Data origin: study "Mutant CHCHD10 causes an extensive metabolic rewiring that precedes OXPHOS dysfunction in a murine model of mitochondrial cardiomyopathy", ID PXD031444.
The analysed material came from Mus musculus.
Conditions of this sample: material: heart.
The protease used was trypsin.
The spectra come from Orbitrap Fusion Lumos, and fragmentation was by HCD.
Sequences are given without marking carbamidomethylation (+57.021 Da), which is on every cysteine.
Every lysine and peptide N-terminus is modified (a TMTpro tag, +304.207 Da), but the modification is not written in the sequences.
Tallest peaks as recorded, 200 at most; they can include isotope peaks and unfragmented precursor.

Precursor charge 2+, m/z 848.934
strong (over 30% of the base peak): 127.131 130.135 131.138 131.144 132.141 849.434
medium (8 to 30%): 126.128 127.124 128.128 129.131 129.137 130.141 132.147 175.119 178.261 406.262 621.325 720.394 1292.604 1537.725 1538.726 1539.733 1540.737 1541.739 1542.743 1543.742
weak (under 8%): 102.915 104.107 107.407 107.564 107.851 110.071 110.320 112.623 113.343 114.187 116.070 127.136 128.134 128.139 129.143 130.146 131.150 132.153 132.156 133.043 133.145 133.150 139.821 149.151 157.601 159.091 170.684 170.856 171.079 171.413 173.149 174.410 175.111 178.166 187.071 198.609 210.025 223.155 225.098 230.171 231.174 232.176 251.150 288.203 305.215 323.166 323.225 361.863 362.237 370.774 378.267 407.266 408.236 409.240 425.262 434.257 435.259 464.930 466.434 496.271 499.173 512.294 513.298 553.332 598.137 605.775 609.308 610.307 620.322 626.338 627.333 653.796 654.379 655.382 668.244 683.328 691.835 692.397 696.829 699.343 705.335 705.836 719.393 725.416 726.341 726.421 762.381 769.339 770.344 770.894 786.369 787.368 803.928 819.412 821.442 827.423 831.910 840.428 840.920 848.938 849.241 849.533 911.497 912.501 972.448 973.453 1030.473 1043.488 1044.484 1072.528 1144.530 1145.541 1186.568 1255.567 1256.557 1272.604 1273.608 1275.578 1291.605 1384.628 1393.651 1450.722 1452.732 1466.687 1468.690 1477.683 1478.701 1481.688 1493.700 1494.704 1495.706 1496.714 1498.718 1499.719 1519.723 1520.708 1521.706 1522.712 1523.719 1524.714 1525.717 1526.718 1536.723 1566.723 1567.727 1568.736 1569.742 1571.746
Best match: TFTAWCNSHLR [0.99]
Modifications: only the fixed ones
Molecular formula: C69[13C]7H114N20[15N]2O20S
Bonds covered: 10 of 10
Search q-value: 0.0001
Assignments:
m/z 110.071: immonium H
m/z 126.128: tag reporter
m/z 127.124: tag reporter
m/z 127.131: tag reporter
m/z 127.136: tag reporter
m/z 128.128: tag reporter
m/z 128.134: tag reporter
m/z 128.139: tag reporter
m/z 129.131: tag reporter
m/z 129.137: tag reporter
m/z 129.143: tag reporter
m/z 130.135: tag reporter
m/z 130.141: tag reporter
m/z 130.146: tag reporter
m/z 131.138: tag reporter
m/z 131.144: tag reporter
m/z 131.150: tag reporter
m/z 132.141: tag reporter
m/z 132.147: tag reporter
m/z 132.153: tag reporter
m/z 133.043: immonium C(cam)
m/z 133.145: tag reporter
m/z 133.150: tag reporter
m/z 159.091: immonium W
m/z 175.119: y1
m/z 288.203: y2
m/z 305.215: cleaved tag
m/z 378.267: a1
m/z 406.262: b1
m/z 407.266: b1 isotope
m/z 408.236: y3-NH3
m/z 409.240: y3-NH3 isotope
m/z 425.262: y3
m/z 499.173: internal CNSH
m/z 512.294: y4
m/z 513.298: y4 isotope
m/z 553.332: b2
m/z 609.308: y5-NH3
m/z 610.307: y5-NH3 isotope
m/z 626.338: y5
m/z 654.379: b3
m/z 655.382: b3 isotope
m/z 705.335: b9²⁺
m/z 725.416: b4
m/z 726.421: b4 isotope
m/z 769.339: y6-NH3
m/z 786.369: y6
m/z 787.368: y6 isotope
m/z 911.497: b5
m/z 912.501: b5 isotope
m/z 972.448: y7
m/z 973.453: y7 isotope
m/z 1043.488: y8
m/z 1144.530: y9
m/z 1255.567: b8-NH3
m/z 1272.604: b8
m/z 1291.605: y10